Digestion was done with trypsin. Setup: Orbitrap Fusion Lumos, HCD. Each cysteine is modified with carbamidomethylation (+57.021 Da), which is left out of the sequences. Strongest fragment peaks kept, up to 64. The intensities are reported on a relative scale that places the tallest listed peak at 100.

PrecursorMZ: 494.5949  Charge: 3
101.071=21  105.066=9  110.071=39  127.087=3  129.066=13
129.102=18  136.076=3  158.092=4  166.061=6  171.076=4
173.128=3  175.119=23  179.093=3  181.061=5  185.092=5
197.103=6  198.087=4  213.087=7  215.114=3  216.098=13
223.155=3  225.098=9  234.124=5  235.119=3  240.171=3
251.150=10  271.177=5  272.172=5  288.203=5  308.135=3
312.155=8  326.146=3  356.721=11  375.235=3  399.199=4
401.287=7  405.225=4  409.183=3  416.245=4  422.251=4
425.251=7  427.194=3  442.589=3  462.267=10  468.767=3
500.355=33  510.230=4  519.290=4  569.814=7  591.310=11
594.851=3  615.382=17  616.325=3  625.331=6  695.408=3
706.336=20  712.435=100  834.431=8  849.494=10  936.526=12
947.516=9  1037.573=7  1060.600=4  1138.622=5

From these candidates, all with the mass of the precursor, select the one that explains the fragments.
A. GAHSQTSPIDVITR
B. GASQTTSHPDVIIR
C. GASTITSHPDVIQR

B
How many b and y ions does each candidate match? 2 for A, 17 for B and 3 for C.

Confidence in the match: firm, 99%
Matched peaks: a2 = 101.071, imm. H = 110.071, b2 = 129.066, y1-NH3 = 158.092, y1 = 175.119, PD-CO internal = 185.092, SH-CO internal = 197.103, b3-H2O = 198.087, PD internal = 213.087, b3 = 216.098, SH internal = 225.098, HP internal = 235.119, y2-NH3 = 271.177, y2 = 288.203, PDV internal = 312.155, b4-H2O = 326.146, y6 2+ = 356.721, y3 = 401.287, y7-H2O 2+ = 416.245, y7 2+ = 425.251, b5-H2O = 427.194, y8 2+ = 468.767, y4 = 500.355, y9 2+ = 519.290, y10 2+ = 569.814, y5 = 615.382, y11-NH3 2+ = 625.331, y6-NH3 = 695.408, y6 = 712.435, y7 = 849.494, y8 = 936.526, y9 = 1037.573, y10 = 1138.622